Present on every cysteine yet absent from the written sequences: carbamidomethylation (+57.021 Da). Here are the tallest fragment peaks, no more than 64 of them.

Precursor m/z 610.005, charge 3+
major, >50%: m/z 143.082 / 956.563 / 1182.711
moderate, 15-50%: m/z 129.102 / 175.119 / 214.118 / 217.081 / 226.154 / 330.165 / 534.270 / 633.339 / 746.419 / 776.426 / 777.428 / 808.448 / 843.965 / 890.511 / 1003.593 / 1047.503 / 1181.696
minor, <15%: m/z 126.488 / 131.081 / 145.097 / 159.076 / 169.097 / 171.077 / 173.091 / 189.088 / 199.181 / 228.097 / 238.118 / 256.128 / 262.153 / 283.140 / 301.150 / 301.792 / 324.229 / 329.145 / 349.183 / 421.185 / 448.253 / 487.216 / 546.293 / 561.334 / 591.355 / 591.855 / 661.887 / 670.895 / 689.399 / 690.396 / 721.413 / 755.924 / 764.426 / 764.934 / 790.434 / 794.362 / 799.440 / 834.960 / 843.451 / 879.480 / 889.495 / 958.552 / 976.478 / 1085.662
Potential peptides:
1) AAASSTGTPKPLLVIMDR | high
Elemental formula: C79H138N22O25S
Bonds covered: 10 of 17
Residues the ladder does not order: S5-T8, P9-K10, P11-L12, M16-D17
What each peak is: y8 at 956.563 | b2 at 143.082 | y4 at 534.270 | y10 at 1181.696 | y1 at 175.119 | y5 at 633.339 | b3 at 214.118 | y6 at 746.419 | y3 at 421.185 | y16-NH3(2+) at 834.960 | y12-NH3(2+) at 661.887 | y15-NH3(2+) at 799.440 | b4 at 301.150 | internal GTP-H2O at 238.118 | y14-NH3(2+) at 755.924 | y14(2+) at 764.426 | y10(2+) at 591.355 | b4-H2O at 283.140 | internal GTP at 256.128 | internal PLL at 324.229

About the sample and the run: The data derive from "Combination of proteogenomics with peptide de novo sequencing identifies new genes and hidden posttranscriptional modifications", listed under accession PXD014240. The sample material stems from Sordaria macrospora. Conditions of this sample: strain: R19027 (wild type); genotype: wild type; genome: PRJNA391581; material: mycelium; time: 7 days; medium: BMM liquid medium; method: trypsin digestion, pH 8. Enzyme: trypsin.